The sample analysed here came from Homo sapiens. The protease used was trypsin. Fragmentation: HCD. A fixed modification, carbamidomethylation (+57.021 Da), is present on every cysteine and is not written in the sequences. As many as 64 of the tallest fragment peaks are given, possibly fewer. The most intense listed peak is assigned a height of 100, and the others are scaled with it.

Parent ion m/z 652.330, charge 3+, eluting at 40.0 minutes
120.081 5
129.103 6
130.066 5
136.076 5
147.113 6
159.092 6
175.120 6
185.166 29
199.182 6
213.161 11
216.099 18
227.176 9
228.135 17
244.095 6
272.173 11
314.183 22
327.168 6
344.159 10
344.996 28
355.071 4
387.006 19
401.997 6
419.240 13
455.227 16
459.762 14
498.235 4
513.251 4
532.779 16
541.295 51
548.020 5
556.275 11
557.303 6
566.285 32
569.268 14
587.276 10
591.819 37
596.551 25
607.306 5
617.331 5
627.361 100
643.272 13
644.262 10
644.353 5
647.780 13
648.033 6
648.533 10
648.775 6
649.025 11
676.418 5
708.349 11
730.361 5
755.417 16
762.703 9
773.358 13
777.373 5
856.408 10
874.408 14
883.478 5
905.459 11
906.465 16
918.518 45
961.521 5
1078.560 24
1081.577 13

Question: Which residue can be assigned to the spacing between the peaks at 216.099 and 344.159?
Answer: For a gap of 128.060, the match is glutamine (Q), with residue mass 128.059.

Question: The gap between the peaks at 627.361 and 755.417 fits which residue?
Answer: The spacing of 128.056 matches glutamine (Q), whose residue mass is 128.059.

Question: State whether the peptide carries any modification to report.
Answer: No, none.

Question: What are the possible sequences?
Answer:
1. SQQATAWTPTQQPGGQLR [near certain]

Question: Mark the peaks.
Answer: immonium W = 159.092, y1 = 175.120, b2 = 216.099, y6++ = 314.183, PTQ internal = 327.168, b3 = 344.159, PTQQ internal = 455.227, b5-H2O = 498.235, y10-NH3++ = 532.779, y10++ = 541.295, b6-H2O = 569.268, b6 = 587.276, y11++ = 591.819, y6 = 627.361, y7 = 755.417, b7 = 773.358, b8-H2O = 856.408, b8 = 874.408, y8 = 883.478, y10 = 1081.577

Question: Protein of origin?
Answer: WAS/WASL-interacting protein family member 3 (WIPF3, A6NGB9), residues 392 to 409.

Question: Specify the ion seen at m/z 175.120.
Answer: m/z 175.120 represents y1, namely the last residue (R), charge 1+.

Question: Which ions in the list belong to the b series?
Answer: b2, b3, b6, b7 and b8.